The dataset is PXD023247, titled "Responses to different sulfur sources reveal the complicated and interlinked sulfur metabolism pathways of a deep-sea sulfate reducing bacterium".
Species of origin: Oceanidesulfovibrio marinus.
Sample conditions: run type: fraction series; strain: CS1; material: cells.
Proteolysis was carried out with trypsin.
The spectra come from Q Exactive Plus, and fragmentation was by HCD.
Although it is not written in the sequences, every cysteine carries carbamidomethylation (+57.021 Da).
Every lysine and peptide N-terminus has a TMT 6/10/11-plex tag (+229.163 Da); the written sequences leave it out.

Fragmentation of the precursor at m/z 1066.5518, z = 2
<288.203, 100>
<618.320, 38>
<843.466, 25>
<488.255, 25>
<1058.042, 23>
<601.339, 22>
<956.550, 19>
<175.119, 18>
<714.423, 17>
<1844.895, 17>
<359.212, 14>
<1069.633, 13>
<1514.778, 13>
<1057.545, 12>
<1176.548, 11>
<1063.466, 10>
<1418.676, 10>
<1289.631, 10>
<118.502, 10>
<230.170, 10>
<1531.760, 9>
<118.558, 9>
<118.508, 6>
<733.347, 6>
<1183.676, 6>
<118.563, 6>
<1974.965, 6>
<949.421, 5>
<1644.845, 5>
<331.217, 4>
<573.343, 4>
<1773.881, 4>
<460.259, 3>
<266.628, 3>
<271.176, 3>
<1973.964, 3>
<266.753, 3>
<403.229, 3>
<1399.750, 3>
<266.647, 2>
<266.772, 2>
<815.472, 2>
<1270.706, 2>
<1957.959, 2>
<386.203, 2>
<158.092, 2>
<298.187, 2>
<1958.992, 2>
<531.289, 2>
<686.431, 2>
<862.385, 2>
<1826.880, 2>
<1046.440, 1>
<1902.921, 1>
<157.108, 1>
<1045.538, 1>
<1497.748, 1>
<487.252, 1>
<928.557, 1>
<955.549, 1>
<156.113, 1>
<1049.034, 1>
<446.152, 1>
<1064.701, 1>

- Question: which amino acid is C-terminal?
  Arginine, i.e. R.

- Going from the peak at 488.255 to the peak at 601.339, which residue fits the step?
  Delta = 113.084; match: leucine or isoleucine (L/I) (residue mass 113.084).

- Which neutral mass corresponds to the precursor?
  M = (m/z − 1.00728) × 2 = 2131.089 Da.

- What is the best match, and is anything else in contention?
  EEILELLNSEDSQDIR
Est. probability: 99%
Competing matches: -

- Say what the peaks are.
  y2 288.20 | y5 618.32 | b5 843.47 | b2 488.26 | parent-NH3^2 1058.04 | b3 601.34 | b6 956.55 | y1 175.12 | b4 714.42 | b14 1844.90 | b1 359.21 | b7 1069.63 | b11 1514.78 | parent-H2O^2 1057.55 | y10 1176.55 | y9 1063.47 | y12 1418.68 | y11 1289.63 | tag ion 230.17 | y13 1531.76 | y6 733.35 | b8 1183.68 | y8 949.42 | y14 1644.85 | a1 331.22 | a3 573.34 | y15 1773.88 | a2 460.26 | y2-NH3 271.18 | y3 403.23 | b10 1399.75 | a5 815.47 | b9 1270.71 | y3-NH3 386.20 | y1-NH3 158.09 | y4 531.29 | a4 686.43 | y7 862.39 | b14-H2O 1826.88 | y9-NH3 1046.44 | y1-H2O 157.11 | b11-NH3 1497.75 | a6 928.56 | int NSED 446.15

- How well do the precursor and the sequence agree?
  Theoretical m/z = 1066.5497, thus error = +2.0 ppm.

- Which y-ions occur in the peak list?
  y1, y2, y3, y4, y5, y6, y7, y8, y9, y10, y11, y12, y13, y14 and y15.

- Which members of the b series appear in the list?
  b1, b2, b3, b4, b5, b6, b7, b8, b9, b10, b11 and b14.

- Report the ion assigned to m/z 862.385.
  It is y7 at m/z 862.385: the last 7 residues (EDSQDIR), charge 1+.